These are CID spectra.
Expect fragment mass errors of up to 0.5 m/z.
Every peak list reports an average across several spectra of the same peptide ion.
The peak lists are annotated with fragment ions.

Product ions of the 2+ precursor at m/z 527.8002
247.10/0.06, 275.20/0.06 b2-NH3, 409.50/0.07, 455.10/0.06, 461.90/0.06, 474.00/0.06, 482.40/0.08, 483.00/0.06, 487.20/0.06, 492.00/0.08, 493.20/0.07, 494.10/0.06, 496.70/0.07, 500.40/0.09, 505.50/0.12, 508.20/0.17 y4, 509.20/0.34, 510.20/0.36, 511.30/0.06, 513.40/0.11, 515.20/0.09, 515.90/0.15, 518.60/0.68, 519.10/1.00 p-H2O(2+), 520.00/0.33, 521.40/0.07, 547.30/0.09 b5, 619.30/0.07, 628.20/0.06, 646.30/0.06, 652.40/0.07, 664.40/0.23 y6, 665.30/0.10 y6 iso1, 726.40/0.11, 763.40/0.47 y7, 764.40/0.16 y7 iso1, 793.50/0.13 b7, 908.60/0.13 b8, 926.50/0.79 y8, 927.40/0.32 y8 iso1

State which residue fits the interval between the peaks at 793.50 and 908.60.
gap=115.10; residue=aspartate (D); residue mass=115.03

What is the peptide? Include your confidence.
KYVGVVFDK 0.99

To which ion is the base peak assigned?
That's p-H2O(2+) at m/z 519.10, in other words the whole peptide after loss of water.

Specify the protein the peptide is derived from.
Large ribosomal subunit protein bL27m (mrp7, Q9HDV5), residues 116 to 124.